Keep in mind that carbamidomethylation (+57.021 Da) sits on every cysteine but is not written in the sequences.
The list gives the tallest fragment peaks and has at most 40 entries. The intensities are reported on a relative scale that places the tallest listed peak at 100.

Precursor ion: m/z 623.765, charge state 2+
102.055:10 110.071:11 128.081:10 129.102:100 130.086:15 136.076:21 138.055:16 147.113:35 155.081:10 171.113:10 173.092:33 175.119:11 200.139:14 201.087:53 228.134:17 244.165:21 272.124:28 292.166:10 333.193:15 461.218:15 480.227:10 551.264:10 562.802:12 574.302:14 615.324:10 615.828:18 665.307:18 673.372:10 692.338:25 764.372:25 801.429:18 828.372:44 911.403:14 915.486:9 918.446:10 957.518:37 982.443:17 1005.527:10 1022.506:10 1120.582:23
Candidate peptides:
* AEAM(ox)YNAM(ox)WK [0.99]
Modifications: oxidation on M4 and oxidation on M8 | Bonds covered: 8 of 9 | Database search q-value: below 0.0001 | Measured neutral mass: 1245.515 Da | Order taken from the database: A1-E2
Ion assignments: 102.06 -> imm E; 129.10 -> y1-H2O+; 130.09 -> y1-NH3+; 136.08 -> imm Y; 147.11 -> y1+; 173.09 -> a2+; 201.09 -> b2+; 272.12 -> b3+; 333.19 -> y2+; 480.23 -> y3+; 551.26 -> y4+; 665.31 -> y5+; 764.37 -> y6-CH4SO+; 828.37 -> y6+; 911.40 -> y7-CH4SO+; 982.44 -> y8-CH4SO+

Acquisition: Organism(s): Prevotella intermedia ATCC 25611 = DSM 20706. The sample: strain: ATCC 25611; medium: brain-heart infusion and tryptic soy broth with hemin, vitamin K and cysteine; time: 24 h growth. Protein digestion was performed with trypsin. Tandem mass spectra were obtained on Orbitrap Fusion Lumos.